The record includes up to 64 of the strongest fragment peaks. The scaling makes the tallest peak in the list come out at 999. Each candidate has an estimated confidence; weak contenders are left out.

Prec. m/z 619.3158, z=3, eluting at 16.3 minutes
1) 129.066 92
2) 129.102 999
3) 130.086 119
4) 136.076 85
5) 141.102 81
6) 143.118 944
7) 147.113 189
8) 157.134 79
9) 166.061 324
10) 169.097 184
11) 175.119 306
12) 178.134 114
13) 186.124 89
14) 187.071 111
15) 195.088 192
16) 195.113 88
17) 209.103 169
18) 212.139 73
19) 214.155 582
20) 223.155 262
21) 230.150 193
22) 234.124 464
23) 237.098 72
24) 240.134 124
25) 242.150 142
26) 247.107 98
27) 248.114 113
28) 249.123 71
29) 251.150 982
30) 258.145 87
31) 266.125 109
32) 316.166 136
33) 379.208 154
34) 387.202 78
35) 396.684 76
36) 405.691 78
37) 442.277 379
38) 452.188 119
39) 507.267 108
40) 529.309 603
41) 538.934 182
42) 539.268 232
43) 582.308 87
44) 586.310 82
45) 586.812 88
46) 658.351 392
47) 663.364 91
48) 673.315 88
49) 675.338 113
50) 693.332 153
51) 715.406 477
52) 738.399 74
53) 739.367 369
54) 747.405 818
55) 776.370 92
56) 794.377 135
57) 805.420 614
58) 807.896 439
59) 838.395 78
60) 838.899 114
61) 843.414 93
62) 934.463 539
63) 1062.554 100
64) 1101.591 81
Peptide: (+57.02)-LAHGAGETKEFESPVAR
Confidence: 80%
Not ruled out: something else [20%]
Observed mass: 1854.926 Da
Identified fragments:
* 143.118 = a1
* 805.420 = y7
* 529.309 = y5
* 214.155 = a2
* 934.463 = y8
* 807.896 = y15^2+
* 658.351 = y6
* 442.277 = y4
* 739.367 = y14^2+
* 175.119 = y1
* 539.268 = y15^3+ isotope
* 230.150 = int. TK
* 195.088 = int. HG
* 538.934 = y15^3+
* 209.103 = int. AH
* 379.208 = b3
* 693.332 = b7
* 242.150 = b2
* 794.377 = b8
* 240.134 = int. KE-H2O
* 675.338 = y12^2+
* 187.071 = int. GE
* 266.125 = int. AHG
* 507.267 = b5
* 1062.554 = y9
* 843.414 = y16^2+
* 776.370 = b8-H2O
* 129.066 = int. GA
* 582.308 = y10^2+
* 258.145 = int. KE
* 212.139 = int. TK-H2O

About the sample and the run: The sample was sourced from Aliivibrio salmonicida LFI1238. Sample details: strain: LFI1238; medium: minimal medium with 1% beta-chitin as sole carbon source; time: mid-exponential phase. Digestion protease: trypsin. Fragmentation by HCD; spectra measured on Q Exactive.